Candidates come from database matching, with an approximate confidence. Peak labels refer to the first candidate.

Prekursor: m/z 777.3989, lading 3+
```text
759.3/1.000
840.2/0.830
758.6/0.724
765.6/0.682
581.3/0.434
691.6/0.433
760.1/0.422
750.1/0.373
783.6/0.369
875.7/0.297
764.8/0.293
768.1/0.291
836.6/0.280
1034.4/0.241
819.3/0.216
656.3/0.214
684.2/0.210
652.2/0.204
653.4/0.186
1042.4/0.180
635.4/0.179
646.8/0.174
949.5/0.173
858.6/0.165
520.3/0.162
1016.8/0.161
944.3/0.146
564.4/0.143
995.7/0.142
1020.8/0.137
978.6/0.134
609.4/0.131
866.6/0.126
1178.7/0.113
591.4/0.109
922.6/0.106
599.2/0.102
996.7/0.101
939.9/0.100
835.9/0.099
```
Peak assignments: 840.2: b19^2, 765.6: y6, 581.3: y4, 691.6: b16^2, 783.6: b18^2, 875.7: b20^2, 836.6: y7, 656.3: b15^2, 652.2: y5, 635.4: y5-NH3, 949.5: y8, 995.7: b10, 1020.8: y9, 609.4: b6, 866.6: b9, 1178.7: b13-H2O, 591.4: b6-H2O, 599.2: b13^2, 996.7: b10 13C
Sequences that fit: {"VPIVSIVTGEGGSGGALAIAC(+57.02)C(+57.02)NK": 0.90}
Modifications: carbamidomethylation on C21 and carbamidomethylation on C22 | Mass error: -0.9 ppm | Intensity explained: 48% | Bonds covered: 10 of 23 | Measured neutral mass: 2329.175 Da

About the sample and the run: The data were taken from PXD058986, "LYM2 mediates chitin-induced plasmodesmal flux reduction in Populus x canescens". The sample was obtained from Populus tremula x Populus alba. Sample conditions: strain: INRA 717-1B4; material: leaf; extract: chitin bead affinity pull-down, SDS-PAGE gel slice in-gel tryptic digest. The proteins underwent trypsin digestion. The instrument used was LTQ Orbitrap Velos. Low-resolution MS/MS; allow 0.5 m/z on fragment masses.